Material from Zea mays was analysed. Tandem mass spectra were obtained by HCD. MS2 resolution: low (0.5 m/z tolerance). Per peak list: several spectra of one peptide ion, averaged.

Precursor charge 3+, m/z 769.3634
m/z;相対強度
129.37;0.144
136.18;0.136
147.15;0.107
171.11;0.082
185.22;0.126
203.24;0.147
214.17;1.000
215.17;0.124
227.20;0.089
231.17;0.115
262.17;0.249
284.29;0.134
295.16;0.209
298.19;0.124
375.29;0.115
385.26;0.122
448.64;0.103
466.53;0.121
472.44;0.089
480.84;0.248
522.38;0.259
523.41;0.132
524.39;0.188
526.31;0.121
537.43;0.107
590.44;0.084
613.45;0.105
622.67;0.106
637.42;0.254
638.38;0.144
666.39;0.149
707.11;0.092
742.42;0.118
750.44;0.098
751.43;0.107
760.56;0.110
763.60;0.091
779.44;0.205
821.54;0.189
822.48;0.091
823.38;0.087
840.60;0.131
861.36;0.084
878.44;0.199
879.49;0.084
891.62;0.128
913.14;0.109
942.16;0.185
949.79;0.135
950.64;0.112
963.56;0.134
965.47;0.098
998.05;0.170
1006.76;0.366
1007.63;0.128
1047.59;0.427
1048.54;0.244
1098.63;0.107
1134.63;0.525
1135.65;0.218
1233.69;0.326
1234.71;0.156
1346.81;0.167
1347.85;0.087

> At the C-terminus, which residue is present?
K, lysine.

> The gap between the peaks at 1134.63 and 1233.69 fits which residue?
Measured gap 99.06 versus residue mass 99.07: a match to valine (V).

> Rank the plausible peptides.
{"FM[Oxidation]NGDNQHLVSPEAIDFLDK": "confident"}

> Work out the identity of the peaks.
mz,ion
147.15,y1
262.17,y2
295.16,b2
375.29,y3
480.84,b8^2+
522.38,y4
524.39,y9^2+
537.43,b9^2+
637.42,y5
742.42,y13^2+
750.44,y6
763.60,parent-18^3+
821.54,y7
822.48,y7 13C
949.79,y17^2+
1006.76,y18^2+
1047.59,y9
1048.54,y9 13C
1134.63,y10
1135.65,y10 13C
1233.69,y11
1234.71,y11 13C
1346.81,y12
1347.85,y12 13C